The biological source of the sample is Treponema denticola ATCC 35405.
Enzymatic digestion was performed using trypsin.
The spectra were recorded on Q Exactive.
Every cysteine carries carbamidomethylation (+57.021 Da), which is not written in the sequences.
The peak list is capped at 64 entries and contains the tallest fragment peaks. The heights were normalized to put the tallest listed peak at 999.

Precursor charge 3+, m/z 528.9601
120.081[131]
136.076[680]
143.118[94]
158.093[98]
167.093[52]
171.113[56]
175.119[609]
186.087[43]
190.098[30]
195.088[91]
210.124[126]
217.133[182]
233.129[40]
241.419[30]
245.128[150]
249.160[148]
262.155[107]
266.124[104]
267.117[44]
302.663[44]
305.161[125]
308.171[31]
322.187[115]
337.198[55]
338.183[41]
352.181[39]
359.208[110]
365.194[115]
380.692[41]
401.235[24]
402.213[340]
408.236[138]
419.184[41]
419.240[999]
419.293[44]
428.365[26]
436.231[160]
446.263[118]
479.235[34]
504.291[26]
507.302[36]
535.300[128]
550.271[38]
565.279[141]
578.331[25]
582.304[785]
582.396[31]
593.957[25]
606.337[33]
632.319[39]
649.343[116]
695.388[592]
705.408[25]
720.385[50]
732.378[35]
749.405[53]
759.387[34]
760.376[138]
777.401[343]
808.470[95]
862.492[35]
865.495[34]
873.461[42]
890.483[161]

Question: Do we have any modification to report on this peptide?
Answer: No, none.

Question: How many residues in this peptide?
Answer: Length: 15 residues.

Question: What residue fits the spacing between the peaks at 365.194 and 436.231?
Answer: Delta = 71.037; match: alanine (A) (residue mass 71.037).

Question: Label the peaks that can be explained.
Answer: 175.12 -> y(1) +R, 322.19 -> y(2) +F, 419.24 -> y(3) +P, 210.12 -> y(3)²⁺, 582.30 -> y(4) +Y, 695.39 -> y(5) +L, 808.47 -> y(6) +L, 865.50 -> y(7) +G, 171.11 -> b(2) +GL, 365.19 -> b(4) +GH, 436.23 -> b(5) +A, 535.30 -> b(6) +V, 649.34 -> b(7) +N, 720.39 -> b(8) +A, 777.40 -> b(9) +G, 890.48 -> b(10) +L, 158.09 -> y(1)-NH3, 305.16 -> y(2)-NH3, 402.21 -> y(3)-NH3, 565.28 -> y(4)-NH3, 632.32 -> b(7)-NH3, 352.18 -> b(8)-NH3²⁺, 759.39 -> b(9)-H2O, 760.38 -> b(9)-NH3, 380.69 -> b(9)-NH3²⁺, 873.46 -> b(10)-NH3, 143.12 -> a(2), 337.20 -> a(4), 408.24 -> a(5), 507.30 -> a(6), 749.41 -> a(9), 862.49 -> a(10), 167.09 -> internal GH-CO, 186.09 -> internal NA, 195.09 -> internal GH, 217.13 -> internal PF-CO, 245.13 -> internal PF, 266.12 -> internal GHA, 308.17 -> internal LGH, 120.08 -> Imm-F, 136.08 -> Imm-Y

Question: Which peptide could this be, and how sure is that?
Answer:
1. GLGHAVNAGLLYPFR (99%)